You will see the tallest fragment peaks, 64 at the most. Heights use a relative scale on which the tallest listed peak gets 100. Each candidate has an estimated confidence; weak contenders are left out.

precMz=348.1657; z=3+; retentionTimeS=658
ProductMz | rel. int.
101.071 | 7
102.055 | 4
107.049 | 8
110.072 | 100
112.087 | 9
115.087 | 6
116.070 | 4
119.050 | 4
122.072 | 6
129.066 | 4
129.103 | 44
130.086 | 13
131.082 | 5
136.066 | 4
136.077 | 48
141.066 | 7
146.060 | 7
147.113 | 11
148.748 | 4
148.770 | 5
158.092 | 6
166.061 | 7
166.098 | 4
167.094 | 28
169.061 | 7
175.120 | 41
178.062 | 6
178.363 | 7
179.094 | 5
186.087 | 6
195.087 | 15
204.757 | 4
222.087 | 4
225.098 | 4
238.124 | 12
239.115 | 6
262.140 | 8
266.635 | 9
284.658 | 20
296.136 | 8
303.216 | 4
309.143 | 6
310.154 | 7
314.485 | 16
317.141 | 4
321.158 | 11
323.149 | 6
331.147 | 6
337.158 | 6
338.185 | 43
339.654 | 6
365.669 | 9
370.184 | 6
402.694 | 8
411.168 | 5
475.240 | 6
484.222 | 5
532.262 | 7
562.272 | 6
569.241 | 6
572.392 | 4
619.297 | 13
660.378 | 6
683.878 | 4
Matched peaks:
| m/z | ion |
|---|---|
| 110.072 | imm H |
| 136.077 | imm Y |
| 338.185 | y2 |
| 175.120 | y1 |
| 167.094 | int. HG-CO |
| 314.485 | y7^3 |
| 195.087 | int. HG |
| 619.297 | y4 |
| 321.158 | y2-NH3 |
| 112.087 | imm R-NH3 |
| 365.669 | y5-NH3^2 |
| 266.635 | y3^2 |
| 402.694 | y6^2 |
| 296.136 | b3 |
| 310.154 | y4^2 |
| 532.262 | y3 |
| 101.071 | imm Q |
| 158.092 | y1-NH3 |
| 239.115 | b2 |
| 323.149 | int. HGQ |
| 186.087 | int. GQ |
Best match: THGQSH[+57.0215]YR
Confidence in the match: 0.75
Lower-ranked matches: nothing close
Precursor neutral mass: 1041.475 Da

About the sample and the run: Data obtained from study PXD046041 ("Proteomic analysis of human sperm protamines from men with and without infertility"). The sample analysed here came from Homo sapiens. Recorded for this sample: material: sperm; extract: acid-extracted protamines, gel bands of protamine 1 and 2. Digestion of the proteins employed trypsin. Instrument | Orbitrap Fusion Lumos.